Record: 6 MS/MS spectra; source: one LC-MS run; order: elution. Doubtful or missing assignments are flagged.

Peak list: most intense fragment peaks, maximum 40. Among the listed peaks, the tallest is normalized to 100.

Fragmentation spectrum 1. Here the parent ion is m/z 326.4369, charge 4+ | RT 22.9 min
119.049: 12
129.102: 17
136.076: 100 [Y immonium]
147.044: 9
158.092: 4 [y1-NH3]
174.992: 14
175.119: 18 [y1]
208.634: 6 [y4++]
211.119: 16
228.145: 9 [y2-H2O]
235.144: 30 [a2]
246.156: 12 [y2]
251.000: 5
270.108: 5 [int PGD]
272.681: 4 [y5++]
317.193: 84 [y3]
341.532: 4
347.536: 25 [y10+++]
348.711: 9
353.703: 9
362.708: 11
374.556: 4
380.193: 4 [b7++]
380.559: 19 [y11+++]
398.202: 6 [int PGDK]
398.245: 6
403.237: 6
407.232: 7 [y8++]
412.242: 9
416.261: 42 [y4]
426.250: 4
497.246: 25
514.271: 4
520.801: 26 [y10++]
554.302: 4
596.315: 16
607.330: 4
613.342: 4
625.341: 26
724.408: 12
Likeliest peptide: YVARPGDKVAAR
How sure: confident
Not ruled out: none found

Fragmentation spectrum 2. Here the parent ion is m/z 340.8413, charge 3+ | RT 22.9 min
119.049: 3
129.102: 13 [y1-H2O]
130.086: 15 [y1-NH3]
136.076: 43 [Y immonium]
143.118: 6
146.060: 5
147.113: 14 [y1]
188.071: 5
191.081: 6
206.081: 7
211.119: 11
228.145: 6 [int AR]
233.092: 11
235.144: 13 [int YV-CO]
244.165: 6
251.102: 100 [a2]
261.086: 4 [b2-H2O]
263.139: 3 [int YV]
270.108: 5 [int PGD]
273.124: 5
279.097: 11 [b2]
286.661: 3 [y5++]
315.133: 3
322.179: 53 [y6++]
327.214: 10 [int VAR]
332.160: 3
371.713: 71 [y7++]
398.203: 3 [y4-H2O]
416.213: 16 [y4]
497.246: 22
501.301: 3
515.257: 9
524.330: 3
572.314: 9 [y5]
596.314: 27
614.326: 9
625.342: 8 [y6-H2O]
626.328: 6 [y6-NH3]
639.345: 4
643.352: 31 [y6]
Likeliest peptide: DYVARPGDK
How sure: confident
Not ruled out: none found

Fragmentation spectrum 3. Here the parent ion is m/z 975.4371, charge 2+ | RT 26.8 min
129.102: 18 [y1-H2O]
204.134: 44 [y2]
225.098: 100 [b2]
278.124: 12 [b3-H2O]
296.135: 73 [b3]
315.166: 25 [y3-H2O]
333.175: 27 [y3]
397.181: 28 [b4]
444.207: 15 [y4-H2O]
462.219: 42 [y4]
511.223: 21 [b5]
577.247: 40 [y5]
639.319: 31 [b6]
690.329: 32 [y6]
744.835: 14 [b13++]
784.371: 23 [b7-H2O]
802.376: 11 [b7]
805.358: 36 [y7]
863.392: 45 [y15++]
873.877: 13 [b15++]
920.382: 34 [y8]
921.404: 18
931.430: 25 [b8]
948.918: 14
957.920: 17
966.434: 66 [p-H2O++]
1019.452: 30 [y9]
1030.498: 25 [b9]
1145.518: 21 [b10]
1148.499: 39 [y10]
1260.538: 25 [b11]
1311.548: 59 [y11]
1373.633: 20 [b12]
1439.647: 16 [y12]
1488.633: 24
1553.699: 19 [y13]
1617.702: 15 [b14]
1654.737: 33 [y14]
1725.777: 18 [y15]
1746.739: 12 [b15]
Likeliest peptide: SHATNKYEVDDIDEEGK
How sure: confident
Not ruled out: none found

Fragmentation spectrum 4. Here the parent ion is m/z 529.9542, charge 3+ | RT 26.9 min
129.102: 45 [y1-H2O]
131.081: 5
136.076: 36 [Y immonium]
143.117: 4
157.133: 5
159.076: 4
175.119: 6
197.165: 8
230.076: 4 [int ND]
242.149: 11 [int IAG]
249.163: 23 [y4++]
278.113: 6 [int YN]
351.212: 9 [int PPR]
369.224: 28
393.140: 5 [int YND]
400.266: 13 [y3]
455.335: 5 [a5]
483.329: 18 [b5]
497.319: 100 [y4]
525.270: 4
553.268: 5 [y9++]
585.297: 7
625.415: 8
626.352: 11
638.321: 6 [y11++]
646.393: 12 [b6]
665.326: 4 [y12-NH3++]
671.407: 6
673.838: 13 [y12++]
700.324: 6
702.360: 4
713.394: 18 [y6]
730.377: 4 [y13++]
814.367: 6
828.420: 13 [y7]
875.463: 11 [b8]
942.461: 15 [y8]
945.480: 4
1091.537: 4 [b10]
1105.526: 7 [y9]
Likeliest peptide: KIAGLYNDSEPPRK
How sure: confident
Not ruled out: none found

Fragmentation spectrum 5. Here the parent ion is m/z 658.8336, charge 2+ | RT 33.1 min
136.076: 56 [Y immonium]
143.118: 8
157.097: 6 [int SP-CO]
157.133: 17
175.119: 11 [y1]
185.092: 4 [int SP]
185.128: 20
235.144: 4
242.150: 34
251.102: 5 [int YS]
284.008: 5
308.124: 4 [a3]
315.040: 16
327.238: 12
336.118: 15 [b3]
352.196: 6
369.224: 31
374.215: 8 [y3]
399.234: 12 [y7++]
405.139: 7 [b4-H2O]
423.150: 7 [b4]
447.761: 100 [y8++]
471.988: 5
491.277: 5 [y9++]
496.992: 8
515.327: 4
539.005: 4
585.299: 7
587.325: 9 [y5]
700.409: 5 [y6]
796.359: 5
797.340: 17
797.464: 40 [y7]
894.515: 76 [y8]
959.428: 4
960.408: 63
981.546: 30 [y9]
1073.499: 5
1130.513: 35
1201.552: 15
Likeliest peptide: DGYSPPLNVAQR
How sure: confident
Not ruled out: none found

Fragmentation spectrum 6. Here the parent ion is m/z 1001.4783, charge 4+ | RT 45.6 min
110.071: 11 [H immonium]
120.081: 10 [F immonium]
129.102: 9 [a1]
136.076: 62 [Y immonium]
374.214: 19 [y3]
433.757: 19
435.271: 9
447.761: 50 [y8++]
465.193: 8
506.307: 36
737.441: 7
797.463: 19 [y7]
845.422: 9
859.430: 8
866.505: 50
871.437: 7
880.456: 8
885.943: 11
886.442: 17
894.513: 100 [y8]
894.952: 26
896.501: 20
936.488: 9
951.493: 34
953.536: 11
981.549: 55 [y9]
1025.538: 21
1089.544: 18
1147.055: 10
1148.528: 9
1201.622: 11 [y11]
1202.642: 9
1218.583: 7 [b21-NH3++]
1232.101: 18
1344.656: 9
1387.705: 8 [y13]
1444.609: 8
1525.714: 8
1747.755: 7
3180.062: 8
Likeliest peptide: (+43.01)-LIHAPPQRPQDDYSVLFEDTSYADGYSPPLNVAQR
How sure: tentative
Not ruled out: none found

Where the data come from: Sample source (organism): Homo sapiens. Fragmented using HCD.